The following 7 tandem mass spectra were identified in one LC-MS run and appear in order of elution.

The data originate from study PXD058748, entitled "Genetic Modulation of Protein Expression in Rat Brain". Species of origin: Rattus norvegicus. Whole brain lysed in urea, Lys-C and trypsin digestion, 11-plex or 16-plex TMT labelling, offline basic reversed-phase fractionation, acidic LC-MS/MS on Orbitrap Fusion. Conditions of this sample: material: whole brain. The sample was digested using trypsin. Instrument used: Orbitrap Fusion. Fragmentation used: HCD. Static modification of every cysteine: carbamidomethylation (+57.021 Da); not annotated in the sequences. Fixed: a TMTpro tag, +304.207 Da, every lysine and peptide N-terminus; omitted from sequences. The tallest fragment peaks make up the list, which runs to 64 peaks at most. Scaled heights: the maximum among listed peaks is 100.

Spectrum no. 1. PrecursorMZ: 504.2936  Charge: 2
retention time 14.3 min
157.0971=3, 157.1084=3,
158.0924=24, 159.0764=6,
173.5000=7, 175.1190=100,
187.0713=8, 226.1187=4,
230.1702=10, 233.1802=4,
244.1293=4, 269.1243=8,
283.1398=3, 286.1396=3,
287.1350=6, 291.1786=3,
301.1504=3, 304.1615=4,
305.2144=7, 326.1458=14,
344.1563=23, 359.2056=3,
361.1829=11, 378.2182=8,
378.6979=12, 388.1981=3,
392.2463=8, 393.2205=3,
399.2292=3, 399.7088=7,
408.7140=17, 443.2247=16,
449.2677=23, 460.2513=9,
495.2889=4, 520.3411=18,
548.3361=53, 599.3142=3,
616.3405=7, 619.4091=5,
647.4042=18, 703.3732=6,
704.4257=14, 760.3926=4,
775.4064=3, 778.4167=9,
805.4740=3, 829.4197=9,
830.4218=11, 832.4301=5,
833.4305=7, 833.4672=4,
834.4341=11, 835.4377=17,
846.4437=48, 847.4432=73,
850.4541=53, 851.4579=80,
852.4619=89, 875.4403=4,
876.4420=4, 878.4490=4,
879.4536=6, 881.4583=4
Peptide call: SGVVGER
Certainty: 99%
Runners-up: n/a
Chemical formula: C36[13C]7H75N11[15N]2O14
Calculated monoisotopic mass: 1006.5732 Da
Backbone bonds with an ion: 6 of 6
Source protein: H/ACA ribonucleoprotein complex subunit DKC1 (Dkc1, P40615)
Neutral mass: 1006.573 Da
Order taken from the database: none
Annotation: y1 = 175.12; b3 = 548.34; y1-NH3 = 158.09; b2 = 449.27; y3-NH3 = 344.16; a3 = 520.34; b4 = 647.40; y4-NH3 = 443.22; b5 = 704.43; y3 = 361.18; y4 = 460.25; b1 = 392.25; y6 = 616.34; cleaved tag = 305.21; y2-NH3 = 287.14; a4 = 619.41; b6 = 833.47; prec-H2O^2 = 495.29; y2 = 304.16; int VGE = 286.14; y6-NH3 = 599.31; a6 = 805.47; y1-H2O = 157.11

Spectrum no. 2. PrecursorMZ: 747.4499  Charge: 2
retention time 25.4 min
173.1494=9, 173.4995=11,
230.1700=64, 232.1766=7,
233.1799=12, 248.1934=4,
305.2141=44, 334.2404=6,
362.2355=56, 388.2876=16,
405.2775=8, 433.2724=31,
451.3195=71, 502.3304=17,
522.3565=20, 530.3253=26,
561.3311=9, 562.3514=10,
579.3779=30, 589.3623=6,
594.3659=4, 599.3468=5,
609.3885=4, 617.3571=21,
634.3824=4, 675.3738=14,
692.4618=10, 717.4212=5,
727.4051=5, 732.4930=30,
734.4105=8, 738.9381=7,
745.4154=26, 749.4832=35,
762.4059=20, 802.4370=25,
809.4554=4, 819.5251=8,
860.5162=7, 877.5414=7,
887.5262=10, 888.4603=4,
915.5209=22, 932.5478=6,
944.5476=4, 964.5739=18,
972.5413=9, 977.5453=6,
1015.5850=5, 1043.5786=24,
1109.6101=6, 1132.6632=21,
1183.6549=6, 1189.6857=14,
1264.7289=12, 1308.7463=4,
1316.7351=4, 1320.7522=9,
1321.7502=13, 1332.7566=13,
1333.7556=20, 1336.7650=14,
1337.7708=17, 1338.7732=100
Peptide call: QQNSPLAK
Certainty: 99%
Runners-up: n/a
Chemical formula: C53[13C]14H114N14[15N]4O19
Calculated monoisotopic mass: 1492.8859 Da
Backbone bonds with an ion: 6 of 7
Source protein: Misshapen-like kinase 1 (Mink1, F1LP90)
Neutral mass: 1492.885 Da
Order taken from the database: P5-L6
Annotation: y1 = 451.32; cleaved tag = 305.21; b1 = 433.27; y4 = 732.49; b7 = 1043.58; b4 = 762.41; y2 = 522.36; b3 = 675.37; b2 = 561.33; b6 = 972.54; a1 = 405.28; y5 = 819.53; a4 = 734.41; prec-NH3^2 = 738.94; a7 = 1015.59; a6 = 944.55

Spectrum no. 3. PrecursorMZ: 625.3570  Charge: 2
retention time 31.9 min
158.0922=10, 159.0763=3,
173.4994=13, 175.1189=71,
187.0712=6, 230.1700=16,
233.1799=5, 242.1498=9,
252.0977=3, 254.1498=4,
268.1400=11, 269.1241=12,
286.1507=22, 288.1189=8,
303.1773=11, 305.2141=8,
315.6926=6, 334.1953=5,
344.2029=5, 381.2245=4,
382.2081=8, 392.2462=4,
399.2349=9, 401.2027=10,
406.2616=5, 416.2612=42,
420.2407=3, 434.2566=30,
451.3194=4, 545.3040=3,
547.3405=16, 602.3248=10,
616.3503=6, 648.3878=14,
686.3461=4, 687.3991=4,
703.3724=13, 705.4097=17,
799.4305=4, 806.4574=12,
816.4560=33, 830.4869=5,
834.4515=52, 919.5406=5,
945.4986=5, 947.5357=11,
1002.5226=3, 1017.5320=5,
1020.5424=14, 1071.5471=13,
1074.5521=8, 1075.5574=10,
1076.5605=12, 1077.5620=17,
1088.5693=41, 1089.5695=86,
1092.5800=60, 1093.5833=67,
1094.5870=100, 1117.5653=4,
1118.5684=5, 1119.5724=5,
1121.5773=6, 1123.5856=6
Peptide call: ELTGELQR
Certainty: 99%
Runners-up: n/a
Chemical formula: C47[13C]7H93N13[15N]2O18
Calculated monoisotopic mass: 1248.6999 Da
Backbone bonds with an ion: 7 of 7
Source protein: E3 ubiquitin-protein ligase TRIM32 (Trim32, Q66H79)
Neutral mass: 1248.699 Da
Order taken from the database: none
Annotation: y1 = 175.12; b5 = 834.45; y3 = 416.26; y7 = 816.46; b1 = 434.26; y2-NH3 = 286.15; b4 = 705.41; b2 = 547.34; b3 = 648.39; y6 = 703.37; a5 = 806.46; b6 = 947.54; y2 = 303.18; y1-NH3 = 158.09; int LTGE = 401.20; y5 = 602.32; y3-NH3 = 399.23; int TGE = 288.12; cleaved tag = 305.21; prec-H2O^2 = 616.35; a1 = 406.26; a6 = 919.54; y7-NH3 = 799.43; b4-H2O = 687.40; y6-NH3 = 686.35; y4 = 545.30

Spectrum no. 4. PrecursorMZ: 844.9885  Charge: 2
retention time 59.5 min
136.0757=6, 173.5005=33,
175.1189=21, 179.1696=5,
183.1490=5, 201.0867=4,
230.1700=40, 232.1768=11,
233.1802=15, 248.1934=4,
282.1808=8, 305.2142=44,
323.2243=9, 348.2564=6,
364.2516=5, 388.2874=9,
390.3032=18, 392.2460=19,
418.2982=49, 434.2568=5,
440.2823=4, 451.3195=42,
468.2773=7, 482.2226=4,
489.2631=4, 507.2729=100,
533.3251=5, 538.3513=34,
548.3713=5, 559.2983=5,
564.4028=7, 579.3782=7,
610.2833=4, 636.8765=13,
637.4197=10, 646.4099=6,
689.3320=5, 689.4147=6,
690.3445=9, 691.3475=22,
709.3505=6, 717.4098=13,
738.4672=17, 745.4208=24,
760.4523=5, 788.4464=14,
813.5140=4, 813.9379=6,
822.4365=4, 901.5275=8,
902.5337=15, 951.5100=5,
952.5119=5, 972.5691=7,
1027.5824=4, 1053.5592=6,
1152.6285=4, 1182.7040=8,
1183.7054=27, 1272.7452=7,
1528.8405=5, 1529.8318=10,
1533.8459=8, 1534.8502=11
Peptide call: SDPLAYTVSK
Certainty: 99%
Runners-up: n/a
Chemical formula: C64[13C]14H127N13[15N]4O23
Calculated monoisotopic mass: 1687.9642 Da
Backbone bonds with an ion: 8 of 9
Source protein: Histone-lysine N-methyltransferase SMYD3 (Smyd3, Q4V8B9)
Neutral mass: 1687.962 Da
Order taken from the database: P3-L4
Annotation: b2 = 507.27; cleaved tag = 305.21; y1 = 451.32; y2 = 538.35; b1 = 392.25; y4 = 738.47; b5 = 788.45; b4 = 717.41; y3 = 637.42; y8 = 1182.70; y5 = 901.53; int PLA = 282.18; y6 = 972.57; a4 = 689.41; imm(Y) = 136.08; a1 = 364.25; b6 13C = 952.51; b6 = 951.51; a5 = 760.45; b2-H2O = 489.26

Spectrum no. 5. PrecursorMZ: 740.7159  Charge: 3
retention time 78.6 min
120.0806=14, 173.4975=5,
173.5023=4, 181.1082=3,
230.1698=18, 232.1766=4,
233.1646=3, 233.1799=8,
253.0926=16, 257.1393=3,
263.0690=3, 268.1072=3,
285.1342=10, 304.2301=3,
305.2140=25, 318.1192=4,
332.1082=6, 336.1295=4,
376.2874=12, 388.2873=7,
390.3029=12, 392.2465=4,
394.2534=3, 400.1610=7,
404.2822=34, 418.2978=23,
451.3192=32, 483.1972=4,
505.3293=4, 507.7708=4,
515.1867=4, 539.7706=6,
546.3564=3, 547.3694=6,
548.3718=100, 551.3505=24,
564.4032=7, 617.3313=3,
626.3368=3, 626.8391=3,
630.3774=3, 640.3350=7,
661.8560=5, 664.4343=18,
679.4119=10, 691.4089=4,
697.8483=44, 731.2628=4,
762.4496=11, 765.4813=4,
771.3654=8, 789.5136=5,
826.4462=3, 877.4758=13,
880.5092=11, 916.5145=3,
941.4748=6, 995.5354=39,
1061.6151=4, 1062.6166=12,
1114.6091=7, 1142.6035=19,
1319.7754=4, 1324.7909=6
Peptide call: VFITDDFHDM(ox)MPK
Certainty: 99%
Runners-up: n/a
Chemical formula: C88[13C]14H156N18[15N]4O28S2
Calculated monoisotopic mass: 2219.1252 Da
Backbone bonds with an ion: 12 of 12
Source protein: Endoplasmin (Hsp90b1, Q66HD0)
Neutral mass: 2219.126 Da
Order taken from the database: none
Annotation: y2 = 548.37; b9^2 = 697.85; b6 = 995.54; b1 = 404.28; y1 = 451.32; cleaved tag = 305.21; b2 = 551.35; b7 = 1142.60; b3 = 664.43; int HD = 253.09; imm(F) = 120.08; y5-CH4SO = 877.48; a1 = 376.29; b5 = 880.51; y4-CH4SO = 762.45; y3 = 679.41; int FH = 285.13; b10^2 = 771.37; int DFH = 400.16; a7 = 1114.61; b8^2 = 640.34; y6^2 = 539.77; int TDD = 332.11; y5 = 941.47; b4 = 765.48; y6-CH4SO^2 = 507.77; int DDFH = 515.19; y4 = 826.45; int FH-CO = 257.14; int DM(ox) = 263.07

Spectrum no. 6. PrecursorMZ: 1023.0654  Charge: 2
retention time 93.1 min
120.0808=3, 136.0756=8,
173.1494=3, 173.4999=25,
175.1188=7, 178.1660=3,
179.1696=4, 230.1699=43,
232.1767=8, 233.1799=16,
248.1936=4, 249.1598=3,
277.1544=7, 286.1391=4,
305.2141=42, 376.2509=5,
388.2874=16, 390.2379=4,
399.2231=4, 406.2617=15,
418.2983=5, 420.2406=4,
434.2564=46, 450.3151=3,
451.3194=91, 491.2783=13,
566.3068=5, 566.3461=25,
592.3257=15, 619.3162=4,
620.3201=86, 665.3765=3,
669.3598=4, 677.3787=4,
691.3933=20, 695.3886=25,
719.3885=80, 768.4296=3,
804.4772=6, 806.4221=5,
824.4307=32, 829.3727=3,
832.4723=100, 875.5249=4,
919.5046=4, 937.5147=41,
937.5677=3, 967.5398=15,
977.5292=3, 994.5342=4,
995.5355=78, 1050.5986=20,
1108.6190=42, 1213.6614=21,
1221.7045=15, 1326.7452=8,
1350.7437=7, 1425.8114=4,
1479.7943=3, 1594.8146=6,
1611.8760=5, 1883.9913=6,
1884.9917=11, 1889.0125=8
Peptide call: EGEVLYIIEEDK
Certainty: 99%
Runners-up: n/a
Chemical formula: C80[13C]14H151N15[15N]4O30
Calculated monoisotopic mass: 2044.1225 Da
Backbone bonds with an ion: 11 of 11
Source protein: Formin-binding protein 1-like (Fnbp1l, Q2HWF0)
Neutral mass: 2044.116 Da
Order taken from the database: none
Annotation: b5 = 832.47; y1 = 451.32; b3 = 620.32; b4 = 719.39; b6 = 995.54; b1 = 434.26; cleaved tag = 305.21; b7 = 1108.62; y5 = 937.51; y4 = 824.43; y2 = 566.35; y3 = 695.39; y7 = 1213.66; a4 = 691.39; y6 = 1050.60; a3 = 592.33; a6 = 967.54; a1 = 406.26; b8 = 1221.70; b2 = 491.28; y8 = 1326.75; imm(Y) = 136.08; int LY = 277.15; b9 = 1350.74; a5 = 804.48; b11 = 1594.81; y11 = 1611.88; y4-H2O = 806.42; int LYI = 390.24; int GEVL = 399.22; int GEV = 286.14; y9 = 1425.81; y3-H2O = 677.38; y5-H2O = 919.50; int LY-CO = 249.16; b6-H2O = 977.53; b10 = 1479.79

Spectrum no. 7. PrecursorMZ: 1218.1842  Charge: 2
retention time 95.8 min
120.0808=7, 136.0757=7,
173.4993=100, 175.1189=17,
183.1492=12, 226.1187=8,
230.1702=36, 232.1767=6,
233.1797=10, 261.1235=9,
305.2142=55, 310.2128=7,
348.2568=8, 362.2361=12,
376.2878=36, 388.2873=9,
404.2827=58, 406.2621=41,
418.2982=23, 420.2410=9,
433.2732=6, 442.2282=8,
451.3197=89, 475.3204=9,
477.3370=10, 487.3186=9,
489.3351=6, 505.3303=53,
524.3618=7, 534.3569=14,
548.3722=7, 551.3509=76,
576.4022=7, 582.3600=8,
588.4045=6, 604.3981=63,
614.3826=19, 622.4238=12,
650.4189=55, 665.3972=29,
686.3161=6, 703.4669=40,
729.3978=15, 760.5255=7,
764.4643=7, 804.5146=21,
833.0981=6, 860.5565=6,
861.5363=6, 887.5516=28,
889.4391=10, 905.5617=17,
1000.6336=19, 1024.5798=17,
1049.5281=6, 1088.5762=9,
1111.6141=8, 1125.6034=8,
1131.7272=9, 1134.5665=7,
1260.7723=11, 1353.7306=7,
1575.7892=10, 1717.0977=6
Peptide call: TVVVTTILESPYVM(ox)MK
Certainty: 85%
Runners-up: n/a
Chemical formula: C98[13C]14H189N19[15N]4O31S2
Calculated monoisotopic mass: 2434.3712 Da
Backbone bonds with an ion: 12 of 15
Source protein: Glutamate receptor 2 (Gria2, P19491)
Neutral mass: 2434.354 Da
Order taken from the database: P11-V13
Annotation: y1 = 451.32; b3 = 604.40; cleaved tag = 305.21; b2 = 505.33; b1 = 406.26; b4 = 703.47; y3-CH4SO = 665.40; b6-H2O = 887.55; b5 = 804.51; b7-H2O = 1000.63; b6 = 905.56; y6-CH4SO = 1024.58; y3 = 729.40; b9 = 1260.77; a2 = 477.34; y6 = 1088.58; b2-H2O = 487.32; b8 = 1131.73; y2 = 582.36; y7-CH4SO = 1111.61; a3 = 576.40; imm(Y) = 136.08; y4-CH4SO = 764.46